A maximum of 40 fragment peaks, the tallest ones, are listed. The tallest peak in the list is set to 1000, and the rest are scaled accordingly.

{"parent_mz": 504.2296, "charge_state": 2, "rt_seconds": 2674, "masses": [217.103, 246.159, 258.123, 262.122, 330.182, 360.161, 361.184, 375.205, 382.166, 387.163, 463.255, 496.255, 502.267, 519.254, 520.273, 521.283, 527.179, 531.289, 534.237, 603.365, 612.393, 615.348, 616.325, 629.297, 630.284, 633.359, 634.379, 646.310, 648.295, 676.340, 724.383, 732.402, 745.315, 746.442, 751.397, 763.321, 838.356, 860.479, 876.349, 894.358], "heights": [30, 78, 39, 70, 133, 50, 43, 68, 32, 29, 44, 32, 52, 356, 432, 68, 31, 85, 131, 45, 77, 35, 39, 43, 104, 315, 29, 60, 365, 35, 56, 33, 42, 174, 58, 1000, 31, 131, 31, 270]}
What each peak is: {"246.159": "y2", "361.184": "y3", "519.254": "y5", "648.295": "y6", "763.321": "y7", "382.166": "y7++", "894.358": "y8", "360.161": "b3", "630.284": "y6-H2O", "745.315": "y7-H2O", "876.349": "y8-H2O"}
Matches:
1. LMDEGTDAR, probability 0.99
Modified residues: none
Formula: C39H66N12O17S
Monoisotopic mass: 1006.4390 Da
Precursor error: +5.6 ppm
Intensity explained: 50%
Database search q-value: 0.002
Specificity: one end was not made by the enzyme

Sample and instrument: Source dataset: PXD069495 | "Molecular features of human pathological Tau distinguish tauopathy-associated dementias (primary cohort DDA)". The sample is from Homo sapiens. Sample details: material: cerebral cortex; clinical group: chronic traumatic encephalopathy; extract: sarkosyl-insoluble fraction. The enzyme used for digestion was trypsin. The spectra were recorded on timsTOF Pro.